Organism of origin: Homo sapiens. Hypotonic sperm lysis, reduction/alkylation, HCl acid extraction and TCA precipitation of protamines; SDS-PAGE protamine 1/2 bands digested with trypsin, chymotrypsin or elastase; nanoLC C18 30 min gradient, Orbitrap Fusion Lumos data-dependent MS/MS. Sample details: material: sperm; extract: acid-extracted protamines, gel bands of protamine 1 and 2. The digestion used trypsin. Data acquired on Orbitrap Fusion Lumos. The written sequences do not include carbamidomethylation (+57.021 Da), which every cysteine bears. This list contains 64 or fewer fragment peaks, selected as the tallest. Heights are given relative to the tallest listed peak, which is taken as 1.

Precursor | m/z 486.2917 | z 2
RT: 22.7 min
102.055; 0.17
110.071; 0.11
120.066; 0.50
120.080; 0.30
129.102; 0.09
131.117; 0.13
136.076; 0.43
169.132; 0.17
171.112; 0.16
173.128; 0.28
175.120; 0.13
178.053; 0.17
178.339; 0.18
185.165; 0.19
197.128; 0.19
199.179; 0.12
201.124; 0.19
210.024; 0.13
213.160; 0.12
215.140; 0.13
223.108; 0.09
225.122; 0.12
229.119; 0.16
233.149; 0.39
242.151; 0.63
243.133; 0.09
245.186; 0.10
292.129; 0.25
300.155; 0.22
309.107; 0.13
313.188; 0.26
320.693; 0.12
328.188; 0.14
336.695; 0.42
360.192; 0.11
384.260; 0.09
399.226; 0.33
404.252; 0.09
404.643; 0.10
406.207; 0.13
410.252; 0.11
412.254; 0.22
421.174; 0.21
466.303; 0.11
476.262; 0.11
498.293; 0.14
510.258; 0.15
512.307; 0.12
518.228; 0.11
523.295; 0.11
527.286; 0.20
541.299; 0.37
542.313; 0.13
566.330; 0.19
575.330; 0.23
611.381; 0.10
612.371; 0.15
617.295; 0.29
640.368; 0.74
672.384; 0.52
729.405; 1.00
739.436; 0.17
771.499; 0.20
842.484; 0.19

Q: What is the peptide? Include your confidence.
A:
1. LQAVEVVIT (99%)

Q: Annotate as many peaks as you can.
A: 102.055 y1-H2O | 120.066 y1 | 215.140 y2-H2O | 225.122 b2-NH3 | 233.149 y2 | 242.151 b2 | 300.155 int AVE | 313.188 b3 | 328.188 int VEV | 384.260 a4 | 399.226 int AVEV | 412.254 b4 | 523.295 b5-H2O | 541.299 b5 | 542.313 y5-H2O | 612.371 a6 | 640.368 b6 | 739.436 b7

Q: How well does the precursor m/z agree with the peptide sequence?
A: Computed m/z 486.2922, giving -1.1 ppm error.